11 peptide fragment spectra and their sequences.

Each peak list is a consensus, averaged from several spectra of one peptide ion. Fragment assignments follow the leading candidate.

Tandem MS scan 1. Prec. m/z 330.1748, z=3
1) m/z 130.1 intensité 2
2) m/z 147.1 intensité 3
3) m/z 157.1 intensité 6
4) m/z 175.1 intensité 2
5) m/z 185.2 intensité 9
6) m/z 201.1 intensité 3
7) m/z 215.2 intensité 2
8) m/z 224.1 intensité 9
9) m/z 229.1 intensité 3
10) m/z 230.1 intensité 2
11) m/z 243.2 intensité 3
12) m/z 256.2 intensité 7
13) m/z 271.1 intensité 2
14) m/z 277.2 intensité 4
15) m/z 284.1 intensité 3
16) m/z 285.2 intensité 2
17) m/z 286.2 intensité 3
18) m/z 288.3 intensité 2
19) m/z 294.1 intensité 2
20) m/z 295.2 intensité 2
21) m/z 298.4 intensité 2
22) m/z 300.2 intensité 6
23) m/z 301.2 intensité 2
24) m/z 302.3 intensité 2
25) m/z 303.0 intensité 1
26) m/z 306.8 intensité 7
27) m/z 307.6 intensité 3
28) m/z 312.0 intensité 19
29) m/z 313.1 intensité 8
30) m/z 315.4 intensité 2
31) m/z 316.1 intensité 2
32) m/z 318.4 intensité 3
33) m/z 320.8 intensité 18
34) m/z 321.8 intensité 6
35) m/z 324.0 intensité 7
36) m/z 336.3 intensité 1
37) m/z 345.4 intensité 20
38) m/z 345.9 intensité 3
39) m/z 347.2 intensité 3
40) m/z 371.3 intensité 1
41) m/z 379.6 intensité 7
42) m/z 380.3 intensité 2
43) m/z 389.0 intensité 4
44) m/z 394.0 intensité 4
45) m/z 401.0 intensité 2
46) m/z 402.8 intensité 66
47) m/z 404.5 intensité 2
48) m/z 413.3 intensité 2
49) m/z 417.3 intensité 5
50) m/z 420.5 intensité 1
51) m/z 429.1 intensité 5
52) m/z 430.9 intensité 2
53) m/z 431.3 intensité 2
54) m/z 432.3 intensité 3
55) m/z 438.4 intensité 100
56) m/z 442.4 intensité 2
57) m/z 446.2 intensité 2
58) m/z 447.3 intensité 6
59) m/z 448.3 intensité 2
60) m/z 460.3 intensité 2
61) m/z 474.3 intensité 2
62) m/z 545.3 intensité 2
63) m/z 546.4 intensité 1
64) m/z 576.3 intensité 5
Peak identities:
ion	m/z
y1 +K	147.1
y3 +YH	447.3
y3^2+	224.1
y4 +E	576.3
y5^2+ +L	345.4
y6^2+ +D	402.8
y7^2+ +A	438.4
b2 +LA	185.2
b3 +D	300.2
y3 iso1	448.3
Top hit: LADLEYHK (prob. 99%)
Molecular formula: C45H69N11O14; Share of listed intensity explained: 55%; Species: Schizosaccharomyces pombe

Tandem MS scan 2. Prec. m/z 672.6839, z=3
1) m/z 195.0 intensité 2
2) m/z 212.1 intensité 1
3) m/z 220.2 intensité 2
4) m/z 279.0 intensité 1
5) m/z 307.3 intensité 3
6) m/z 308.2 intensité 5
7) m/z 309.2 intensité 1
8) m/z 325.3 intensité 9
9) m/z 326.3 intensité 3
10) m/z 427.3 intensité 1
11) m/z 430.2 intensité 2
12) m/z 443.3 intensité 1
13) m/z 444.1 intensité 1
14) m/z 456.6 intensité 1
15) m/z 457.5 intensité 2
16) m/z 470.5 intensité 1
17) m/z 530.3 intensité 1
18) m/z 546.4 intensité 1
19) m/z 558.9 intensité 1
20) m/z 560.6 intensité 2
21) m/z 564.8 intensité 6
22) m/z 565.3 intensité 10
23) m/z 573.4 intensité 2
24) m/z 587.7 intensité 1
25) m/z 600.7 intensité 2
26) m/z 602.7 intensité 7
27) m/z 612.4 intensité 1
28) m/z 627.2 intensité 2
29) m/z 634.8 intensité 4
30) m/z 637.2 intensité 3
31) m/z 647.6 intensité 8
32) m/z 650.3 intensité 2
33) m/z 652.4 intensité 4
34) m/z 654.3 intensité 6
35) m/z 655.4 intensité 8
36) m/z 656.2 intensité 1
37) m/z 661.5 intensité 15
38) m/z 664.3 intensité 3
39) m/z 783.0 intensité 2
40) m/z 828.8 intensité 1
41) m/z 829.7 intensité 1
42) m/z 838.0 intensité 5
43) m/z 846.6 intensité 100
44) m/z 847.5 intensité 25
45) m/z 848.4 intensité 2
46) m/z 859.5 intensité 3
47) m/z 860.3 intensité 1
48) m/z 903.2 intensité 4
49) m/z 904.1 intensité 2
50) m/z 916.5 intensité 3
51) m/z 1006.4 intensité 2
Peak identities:
ion	m/z
y7	859.5
y8 +F	1006.4
y14^2+	846.6
y14^3+	564.8
y15^2+ +I	903.2
y15^3+	602.7
b3 +NPI	325.3
y5-NH3	654.3
b3-NH3	308.2
Top hit: NPIPQLFSIFTSLNHC[+57.0215]K (prob. 90%)
Molecular formula: C92H142N24O25S; Share of listed intensity explained: 51%; Species: Schizosaccharomyces pombe

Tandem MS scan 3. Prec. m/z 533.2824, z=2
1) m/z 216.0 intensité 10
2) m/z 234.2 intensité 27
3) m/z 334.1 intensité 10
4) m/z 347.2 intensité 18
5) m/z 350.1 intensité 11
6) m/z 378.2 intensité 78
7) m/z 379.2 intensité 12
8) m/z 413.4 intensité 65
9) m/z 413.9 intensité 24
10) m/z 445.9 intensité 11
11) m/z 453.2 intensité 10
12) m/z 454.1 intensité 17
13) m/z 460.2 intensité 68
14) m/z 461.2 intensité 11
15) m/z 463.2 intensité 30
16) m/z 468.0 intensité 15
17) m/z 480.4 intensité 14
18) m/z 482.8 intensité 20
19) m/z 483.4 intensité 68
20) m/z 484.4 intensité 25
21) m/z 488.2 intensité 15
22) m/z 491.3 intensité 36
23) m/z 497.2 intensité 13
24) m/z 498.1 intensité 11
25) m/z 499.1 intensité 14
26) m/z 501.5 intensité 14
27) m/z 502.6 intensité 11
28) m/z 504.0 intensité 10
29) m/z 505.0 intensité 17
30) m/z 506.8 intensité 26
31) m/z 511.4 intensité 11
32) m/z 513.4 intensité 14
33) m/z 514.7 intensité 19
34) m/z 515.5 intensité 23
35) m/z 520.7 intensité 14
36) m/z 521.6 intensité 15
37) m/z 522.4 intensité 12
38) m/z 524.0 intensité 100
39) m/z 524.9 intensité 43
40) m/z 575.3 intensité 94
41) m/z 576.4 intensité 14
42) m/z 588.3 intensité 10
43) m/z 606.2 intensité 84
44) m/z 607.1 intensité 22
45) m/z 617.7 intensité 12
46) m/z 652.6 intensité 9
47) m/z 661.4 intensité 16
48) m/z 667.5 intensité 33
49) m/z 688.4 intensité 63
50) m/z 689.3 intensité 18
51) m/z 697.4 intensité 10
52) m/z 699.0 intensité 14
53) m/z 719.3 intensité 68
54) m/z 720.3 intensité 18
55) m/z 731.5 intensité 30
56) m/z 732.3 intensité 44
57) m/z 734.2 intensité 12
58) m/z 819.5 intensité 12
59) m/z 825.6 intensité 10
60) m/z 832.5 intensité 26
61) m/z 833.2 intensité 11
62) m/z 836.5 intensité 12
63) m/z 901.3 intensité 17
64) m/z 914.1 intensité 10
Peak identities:
ion	m/z
y2 +SK	234.2
y3 +L	347.2
y4 +L	460.2
y5 +D	575.3
y6 +L	688.4
y7 +H	825.6
y7^2+	413.4
b3 +Q[-17.0265]EH	378.2
b4 +L	491.3
b5 +D	606.2
b6 +L	719.3
b7 +L	832.5
b5-H2O	588.3
a3	350.1
precursor-H2O^2+	524.0
b3 iso1	379.2
y4 iso1	461.2
y5 iso1	576.4
b5 iso1	607.1
y6 iso1	689.3
b6 iso1	720.3
Top hit: Q[-17.0265]EHLDLLSK (prob. 99%)
Molecular formula: C47H76N12O16; Share of listed intensity explained: 52%; Species: Schizosaccharomyces pombe

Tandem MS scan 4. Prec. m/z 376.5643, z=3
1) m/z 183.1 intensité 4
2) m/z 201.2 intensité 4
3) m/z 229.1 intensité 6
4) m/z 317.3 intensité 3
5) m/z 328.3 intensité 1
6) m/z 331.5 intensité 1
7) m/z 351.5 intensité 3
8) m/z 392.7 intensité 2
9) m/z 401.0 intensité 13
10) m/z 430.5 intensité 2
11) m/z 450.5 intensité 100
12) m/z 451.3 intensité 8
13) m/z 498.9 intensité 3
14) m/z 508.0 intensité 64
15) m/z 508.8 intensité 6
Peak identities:
ion	m/z
y3 +LGK	317.3
y6^2+ +RDI	351.5
y7^2+ +V	401.0
y8^2+ +V	450.5
y9^2+ +D	508.0
b2 +LD	229.1
b3 +V	328.3
y9-H2O^2+	498.9
a2	201.2
Top hit: LDVVRDILGK (prob. 99%)
Molecular formula: C50H90N14O15; Share of listed intensity explained: 90%; Species: Schizosaccharomyces pombe

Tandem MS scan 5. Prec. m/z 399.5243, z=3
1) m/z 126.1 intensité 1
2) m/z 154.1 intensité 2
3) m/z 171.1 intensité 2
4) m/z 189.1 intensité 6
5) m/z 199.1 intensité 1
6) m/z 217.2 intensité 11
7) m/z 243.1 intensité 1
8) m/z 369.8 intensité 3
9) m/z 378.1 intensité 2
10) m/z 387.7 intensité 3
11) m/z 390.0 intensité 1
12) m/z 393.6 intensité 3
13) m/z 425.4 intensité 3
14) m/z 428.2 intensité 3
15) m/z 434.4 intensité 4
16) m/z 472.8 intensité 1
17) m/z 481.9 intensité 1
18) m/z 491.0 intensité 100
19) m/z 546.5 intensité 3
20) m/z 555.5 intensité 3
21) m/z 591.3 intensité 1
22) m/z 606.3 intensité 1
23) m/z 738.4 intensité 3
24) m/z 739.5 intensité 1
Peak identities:
ion	m/z
y4	428.2
y5 +Y	591.3
y6 +F	738.4
y6^2+	369.8
y7^2+ +E	434.4
y8^2+ +L	491.0
y9^2+ +E	555.5
b2 +SE	217.2
b5 +LEF	606.3
y7-H2O^2+	425.4
y9-H2O^2+	546.5
a2	189.1
precursor-H2O^3+	393.6
y6 iso1	739.5
Top hit: SELEFYGSHK (prob. 99%)
Molecular formula: C54H77N13O18; Share of listed intensity explained: 90%; Species: Schizosaccharomyces pombe

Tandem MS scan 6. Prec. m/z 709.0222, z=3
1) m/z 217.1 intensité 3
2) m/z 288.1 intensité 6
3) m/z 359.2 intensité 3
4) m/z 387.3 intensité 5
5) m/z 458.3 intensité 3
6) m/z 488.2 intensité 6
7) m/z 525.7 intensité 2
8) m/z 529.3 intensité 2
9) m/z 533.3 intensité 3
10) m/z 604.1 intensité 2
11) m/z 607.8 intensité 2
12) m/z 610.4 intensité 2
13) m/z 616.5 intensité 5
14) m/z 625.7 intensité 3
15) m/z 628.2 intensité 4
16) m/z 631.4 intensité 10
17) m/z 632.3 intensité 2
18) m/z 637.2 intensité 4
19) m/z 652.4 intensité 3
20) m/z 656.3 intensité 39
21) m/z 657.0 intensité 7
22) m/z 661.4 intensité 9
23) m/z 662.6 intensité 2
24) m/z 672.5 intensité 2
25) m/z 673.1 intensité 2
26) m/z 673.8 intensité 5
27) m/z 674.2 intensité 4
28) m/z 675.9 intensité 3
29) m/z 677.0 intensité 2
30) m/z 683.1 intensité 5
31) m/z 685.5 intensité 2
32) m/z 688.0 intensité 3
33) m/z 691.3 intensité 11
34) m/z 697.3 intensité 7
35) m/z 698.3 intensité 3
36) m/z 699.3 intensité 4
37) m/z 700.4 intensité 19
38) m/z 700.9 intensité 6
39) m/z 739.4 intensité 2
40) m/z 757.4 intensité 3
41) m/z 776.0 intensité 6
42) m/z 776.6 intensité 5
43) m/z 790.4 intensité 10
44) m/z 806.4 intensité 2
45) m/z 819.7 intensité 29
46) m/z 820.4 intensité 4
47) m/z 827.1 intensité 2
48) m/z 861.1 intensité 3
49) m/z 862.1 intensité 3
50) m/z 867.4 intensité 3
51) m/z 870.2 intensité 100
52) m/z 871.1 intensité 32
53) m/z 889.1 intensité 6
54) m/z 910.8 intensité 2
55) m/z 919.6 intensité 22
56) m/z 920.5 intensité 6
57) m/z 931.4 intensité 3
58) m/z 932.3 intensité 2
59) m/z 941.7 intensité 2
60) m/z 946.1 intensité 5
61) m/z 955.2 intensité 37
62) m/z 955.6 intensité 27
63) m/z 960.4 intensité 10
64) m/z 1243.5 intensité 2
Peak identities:
ion	m/z
y15^2+	776.0
y16^2+ +S	819.7
y17^2+ +T	870.2
y18^2+ +V	919.6
y19^2+ +A	955.2
b2 +SE	217.1
b3 +A	288.1
b4 +V	387.3
b5 +T	488.2
a7	661.4
y19-H2O^3+ or y19-NH3^3+	631.4
Top hit: SEAVTSNNAALNTGDHPVSIK (prob. 90%)
Molecular formula: C88H145N27O34; Share of listed intensity explained: 43%; Species: Schizosaccharomyces pombe

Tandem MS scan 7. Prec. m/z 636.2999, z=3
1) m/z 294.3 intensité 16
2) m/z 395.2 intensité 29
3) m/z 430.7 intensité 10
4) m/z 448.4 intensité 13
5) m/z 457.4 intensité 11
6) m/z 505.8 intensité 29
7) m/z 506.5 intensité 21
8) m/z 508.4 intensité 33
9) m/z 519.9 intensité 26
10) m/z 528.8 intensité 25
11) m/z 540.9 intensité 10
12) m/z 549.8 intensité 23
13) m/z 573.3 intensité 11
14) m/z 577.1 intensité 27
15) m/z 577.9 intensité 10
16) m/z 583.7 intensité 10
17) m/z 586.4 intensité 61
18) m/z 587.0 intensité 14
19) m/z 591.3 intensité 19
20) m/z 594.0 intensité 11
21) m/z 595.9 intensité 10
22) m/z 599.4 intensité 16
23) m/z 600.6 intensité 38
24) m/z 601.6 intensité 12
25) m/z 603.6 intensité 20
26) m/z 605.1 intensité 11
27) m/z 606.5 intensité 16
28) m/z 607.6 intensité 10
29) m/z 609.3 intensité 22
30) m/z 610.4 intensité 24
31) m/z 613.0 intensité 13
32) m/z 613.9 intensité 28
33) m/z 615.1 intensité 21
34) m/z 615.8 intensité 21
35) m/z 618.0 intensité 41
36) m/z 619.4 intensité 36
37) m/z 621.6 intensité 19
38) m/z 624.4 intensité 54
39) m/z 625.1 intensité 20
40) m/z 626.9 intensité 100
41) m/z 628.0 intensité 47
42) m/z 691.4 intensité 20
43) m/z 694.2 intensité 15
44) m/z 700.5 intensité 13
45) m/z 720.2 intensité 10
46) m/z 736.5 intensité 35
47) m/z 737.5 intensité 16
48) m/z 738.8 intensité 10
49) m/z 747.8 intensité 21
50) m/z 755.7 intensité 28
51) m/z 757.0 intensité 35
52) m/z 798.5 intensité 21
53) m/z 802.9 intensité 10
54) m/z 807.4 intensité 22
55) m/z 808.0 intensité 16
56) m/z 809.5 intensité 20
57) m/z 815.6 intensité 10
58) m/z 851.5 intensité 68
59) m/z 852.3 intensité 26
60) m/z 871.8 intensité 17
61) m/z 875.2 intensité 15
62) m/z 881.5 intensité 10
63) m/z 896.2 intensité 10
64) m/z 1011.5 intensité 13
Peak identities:
ion	m/z
y2 +FK	294.3
y3 +T	395.2
y4 +I	508.4
y6 +VE	736.5
y7 +D	851.5
y8 +C[+57.0215]	1011.5
y8^2+	506.5
y9^2+ +S	549.8
y15^2+	875.2
b8	809.5
b10^2+ +SC[+57.0215]	528.8
b11^2+ +D	586.4
b13^2+ +VE	700.5
b14^2+ +I	757.0
b15^2+ +T	807.4
b12-H2O^2+	626.9
y6 iso1	737.5
Top hit: SATHPSLDSC[+57.0215]DVEITFK (prob. 99%)
Molecular formula: C81H127N21O30S; Share of listed intensity explained: 38%; Species: Schizosaccharomyces pombe

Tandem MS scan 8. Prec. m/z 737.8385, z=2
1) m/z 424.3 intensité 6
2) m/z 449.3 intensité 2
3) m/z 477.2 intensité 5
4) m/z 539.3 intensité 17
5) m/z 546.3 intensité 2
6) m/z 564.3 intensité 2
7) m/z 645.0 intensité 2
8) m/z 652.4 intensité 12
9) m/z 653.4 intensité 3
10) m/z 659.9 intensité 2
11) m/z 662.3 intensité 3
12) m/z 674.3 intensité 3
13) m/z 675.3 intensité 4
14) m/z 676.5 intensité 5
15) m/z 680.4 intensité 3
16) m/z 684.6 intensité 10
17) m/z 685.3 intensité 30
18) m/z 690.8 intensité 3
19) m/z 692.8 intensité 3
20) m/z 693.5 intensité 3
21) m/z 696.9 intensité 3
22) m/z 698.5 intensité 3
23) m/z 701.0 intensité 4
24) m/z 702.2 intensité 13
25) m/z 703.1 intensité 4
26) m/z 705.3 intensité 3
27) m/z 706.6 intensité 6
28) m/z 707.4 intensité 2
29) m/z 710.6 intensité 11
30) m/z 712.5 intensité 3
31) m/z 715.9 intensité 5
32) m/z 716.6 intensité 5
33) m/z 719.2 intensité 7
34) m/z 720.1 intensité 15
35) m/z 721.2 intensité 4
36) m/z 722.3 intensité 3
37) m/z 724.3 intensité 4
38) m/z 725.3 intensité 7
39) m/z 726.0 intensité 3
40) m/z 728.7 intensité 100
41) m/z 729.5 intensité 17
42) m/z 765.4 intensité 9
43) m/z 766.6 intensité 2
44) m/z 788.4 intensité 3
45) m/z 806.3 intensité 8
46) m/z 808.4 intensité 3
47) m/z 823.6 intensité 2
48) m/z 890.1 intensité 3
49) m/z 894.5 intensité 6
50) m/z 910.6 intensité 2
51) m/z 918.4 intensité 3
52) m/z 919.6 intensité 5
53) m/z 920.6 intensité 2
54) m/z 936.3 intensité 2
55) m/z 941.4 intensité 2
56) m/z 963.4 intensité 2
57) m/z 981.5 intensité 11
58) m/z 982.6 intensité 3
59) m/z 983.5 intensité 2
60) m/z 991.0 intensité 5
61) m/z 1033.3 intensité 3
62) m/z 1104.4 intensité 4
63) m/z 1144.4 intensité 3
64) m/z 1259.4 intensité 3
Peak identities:
ion	m/z
y3 +NYK	424.3
y4 +D	539.3
y5 +L	652.4
y6 +L	765.4
y7 +E	894.5
y8 +S	981.5
b4-NH3	477.2
b7-NH3	806.3
b8-H2O	918.4
precursor-H2O^2+	728.7
y5 iso1	653.4
y6 iso1	766.6
y8 iso1	982.6
Top hit: QSDYSELLDNYK (prob. 99%)
Molecular formula: C64H95N15O25; Share of listed intensity explained: 43%; Species: Schizosaccharomyces pombe

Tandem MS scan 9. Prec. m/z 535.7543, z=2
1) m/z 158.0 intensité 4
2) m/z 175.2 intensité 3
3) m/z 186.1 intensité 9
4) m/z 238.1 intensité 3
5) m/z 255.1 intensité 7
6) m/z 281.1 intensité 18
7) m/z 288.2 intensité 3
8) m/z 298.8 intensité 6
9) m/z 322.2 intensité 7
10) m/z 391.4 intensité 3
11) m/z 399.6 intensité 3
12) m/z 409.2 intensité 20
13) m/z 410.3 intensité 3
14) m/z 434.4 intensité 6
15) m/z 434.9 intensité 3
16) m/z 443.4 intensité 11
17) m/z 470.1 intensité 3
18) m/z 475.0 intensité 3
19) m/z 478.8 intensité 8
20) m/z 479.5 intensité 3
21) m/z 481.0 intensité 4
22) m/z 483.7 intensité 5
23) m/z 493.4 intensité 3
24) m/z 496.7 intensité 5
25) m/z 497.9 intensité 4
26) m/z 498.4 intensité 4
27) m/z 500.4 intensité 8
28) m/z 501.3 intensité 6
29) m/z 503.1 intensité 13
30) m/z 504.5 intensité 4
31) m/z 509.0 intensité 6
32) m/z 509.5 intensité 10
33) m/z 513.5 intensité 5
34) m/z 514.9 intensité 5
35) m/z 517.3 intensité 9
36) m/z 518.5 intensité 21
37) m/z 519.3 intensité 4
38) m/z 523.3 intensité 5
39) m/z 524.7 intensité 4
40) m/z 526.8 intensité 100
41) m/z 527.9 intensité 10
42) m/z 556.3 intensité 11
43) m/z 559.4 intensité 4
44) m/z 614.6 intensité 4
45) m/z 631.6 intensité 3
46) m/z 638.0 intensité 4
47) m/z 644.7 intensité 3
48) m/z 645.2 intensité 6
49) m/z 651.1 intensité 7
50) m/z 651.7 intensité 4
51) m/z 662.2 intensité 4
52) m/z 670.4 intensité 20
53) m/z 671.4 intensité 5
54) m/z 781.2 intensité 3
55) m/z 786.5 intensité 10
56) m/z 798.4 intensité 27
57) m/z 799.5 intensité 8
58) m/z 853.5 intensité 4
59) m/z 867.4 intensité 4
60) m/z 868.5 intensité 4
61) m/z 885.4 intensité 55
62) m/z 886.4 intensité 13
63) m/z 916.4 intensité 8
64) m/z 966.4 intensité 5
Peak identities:
ion	m/z
y1 +R	175.2
y2 +F	322.2
y3 +S	409.2
y4 +F	556.3
y5 +N	670.4
y6 +Q	798.4
y7 +S	885.4
y7^2+	443.4
y8^2+ +A	478.8
b2 +NA	186.1
b6	662.2
y7-H2O	867.4
b3-H2O	255.1
b6-NH3	645.2
precursor-H2O^2+	526.8
y3 iso1	410.3
y5 iso1	671.4
y6 iso1	799.5
y7 iso1	886.4
Top hit: NASQNFSFR (prob. 99%)
Molecular formula: C46H67N15O15; Share of listed intensity explained: 56%; Species: Schizosaccharomyces pombe

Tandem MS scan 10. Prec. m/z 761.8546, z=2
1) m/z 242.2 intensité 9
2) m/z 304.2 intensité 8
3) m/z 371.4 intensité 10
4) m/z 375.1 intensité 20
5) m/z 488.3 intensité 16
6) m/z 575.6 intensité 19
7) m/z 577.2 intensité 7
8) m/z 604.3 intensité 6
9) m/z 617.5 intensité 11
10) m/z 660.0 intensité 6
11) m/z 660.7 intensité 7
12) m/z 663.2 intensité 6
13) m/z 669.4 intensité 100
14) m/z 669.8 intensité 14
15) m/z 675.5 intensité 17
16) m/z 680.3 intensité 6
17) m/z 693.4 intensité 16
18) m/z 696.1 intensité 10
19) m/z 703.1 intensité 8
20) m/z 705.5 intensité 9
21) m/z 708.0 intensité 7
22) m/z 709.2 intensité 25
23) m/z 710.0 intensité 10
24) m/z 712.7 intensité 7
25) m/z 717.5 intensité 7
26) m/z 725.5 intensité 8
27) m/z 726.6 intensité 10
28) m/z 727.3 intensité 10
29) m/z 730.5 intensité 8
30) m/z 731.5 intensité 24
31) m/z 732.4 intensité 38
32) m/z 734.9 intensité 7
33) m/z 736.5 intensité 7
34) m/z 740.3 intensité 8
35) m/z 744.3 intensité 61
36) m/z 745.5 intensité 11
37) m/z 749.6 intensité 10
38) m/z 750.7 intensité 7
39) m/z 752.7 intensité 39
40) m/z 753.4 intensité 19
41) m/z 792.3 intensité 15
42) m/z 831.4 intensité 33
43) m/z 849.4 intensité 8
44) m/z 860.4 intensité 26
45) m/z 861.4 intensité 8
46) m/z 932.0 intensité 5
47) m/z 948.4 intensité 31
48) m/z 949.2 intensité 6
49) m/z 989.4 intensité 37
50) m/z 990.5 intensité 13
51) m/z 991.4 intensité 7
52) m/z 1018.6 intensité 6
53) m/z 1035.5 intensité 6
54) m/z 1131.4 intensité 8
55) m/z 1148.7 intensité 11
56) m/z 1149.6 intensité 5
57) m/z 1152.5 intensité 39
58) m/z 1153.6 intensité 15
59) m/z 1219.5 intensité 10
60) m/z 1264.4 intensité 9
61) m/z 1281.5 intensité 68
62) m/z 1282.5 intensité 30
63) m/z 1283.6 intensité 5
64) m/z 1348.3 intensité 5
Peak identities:
ion	m/z
y2 +ER	304.2
y3 +A	375.1
y4 +L	488.3
y5 +E	617.5
y6 +N	731.5
y7 +E	860.4
y8 +E	989.4
y9 +Y	1152.5
y10 +E	1281.5
y11^2+ +Q	705.5
b2 +LQ	242.2
b5 +EYE	663.2
b6 +E	792.3
b8 +NE	1035.5
b10 +LA	1219.5
b9-NH3	1131.4
precursor-H2O^2+	752.7
y7 iso1	861.4
y8 iso1	990.5
y9 iso1	1153.6
y10 iso1	1282.5
Top hit: LQEYEENELAER (prob. 99%)
Molecular formula: C64H99N17O26; Share of listed intensity explained: 40%; Species: Schizosaccharomyces pombe

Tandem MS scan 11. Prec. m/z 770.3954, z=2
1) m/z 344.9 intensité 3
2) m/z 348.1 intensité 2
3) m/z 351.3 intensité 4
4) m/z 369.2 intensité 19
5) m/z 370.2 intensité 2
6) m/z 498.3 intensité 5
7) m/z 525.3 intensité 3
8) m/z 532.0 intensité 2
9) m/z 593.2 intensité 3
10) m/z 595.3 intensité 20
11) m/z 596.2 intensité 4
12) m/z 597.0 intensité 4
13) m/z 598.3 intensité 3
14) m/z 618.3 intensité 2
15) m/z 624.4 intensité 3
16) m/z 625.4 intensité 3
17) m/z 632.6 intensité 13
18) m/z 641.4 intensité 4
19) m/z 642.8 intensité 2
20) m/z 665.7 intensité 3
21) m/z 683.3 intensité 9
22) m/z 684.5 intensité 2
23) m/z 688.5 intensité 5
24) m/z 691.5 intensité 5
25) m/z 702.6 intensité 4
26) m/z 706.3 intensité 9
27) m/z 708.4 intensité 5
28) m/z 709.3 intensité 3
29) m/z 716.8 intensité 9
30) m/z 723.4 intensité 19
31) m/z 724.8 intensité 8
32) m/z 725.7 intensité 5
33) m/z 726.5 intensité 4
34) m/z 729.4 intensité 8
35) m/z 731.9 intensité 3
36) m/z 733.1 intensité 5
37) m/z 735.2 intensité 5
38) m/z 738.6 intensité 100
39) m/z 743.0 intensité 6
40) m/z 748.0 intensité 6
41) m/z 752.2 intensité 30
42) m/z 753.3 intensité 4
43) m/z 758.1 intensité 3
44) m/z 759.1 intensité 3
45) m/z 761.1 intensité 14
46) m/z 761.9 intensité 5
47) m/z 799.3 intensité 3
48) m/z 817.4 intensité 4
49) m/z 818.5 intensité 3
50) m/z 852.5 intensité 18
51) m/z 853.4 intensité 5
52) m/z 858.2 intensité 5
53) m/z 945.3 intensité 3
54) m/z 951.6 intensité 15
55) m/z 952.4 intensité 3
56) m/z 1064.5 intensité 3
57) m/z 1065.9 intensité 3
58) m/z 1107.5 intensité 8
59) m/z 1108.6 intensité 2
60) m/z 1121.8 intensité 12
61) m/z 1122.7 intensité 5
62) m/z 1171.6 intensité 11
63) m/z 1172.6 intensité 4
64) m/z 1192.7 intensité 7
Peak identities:
ion	m/z
y3 +PPR	369.2
y4 +E	498.3
y5 +P	595.3
y6 +K	723.4
y7 +E	852.5
y8 +V	951.6
y10 +GL	1121.8
y11 +A	1192.7
y12^2+ +A	632.6
b3 +M[+15.9949]EA	348.1
b8	817.4
b11 +KPE	1171.6
b13^2+ +PP	683.3
y3-H2O	351.3
b8-H2O	799.3
y3 iso1	370.2
y5 iso1	596.2
y7 iso1	853.4
y8 iso1	952.4
y10 iso1	1122.7
b11 iso1	1172.6
Top hit: M[+15.9949]EAAGLVEKPEPPR (prob. 99%)
Molecular formula: C66H110N18O22S; Share of listed intensity explained: 37%; Species: Schizosaccharomyces pombe

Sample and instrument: In terms of species, the sample is from Schizosaccharomyces pombe. Ion dissociation was performed by CID. MS2 resolution: low (0.5 m/z tolerance).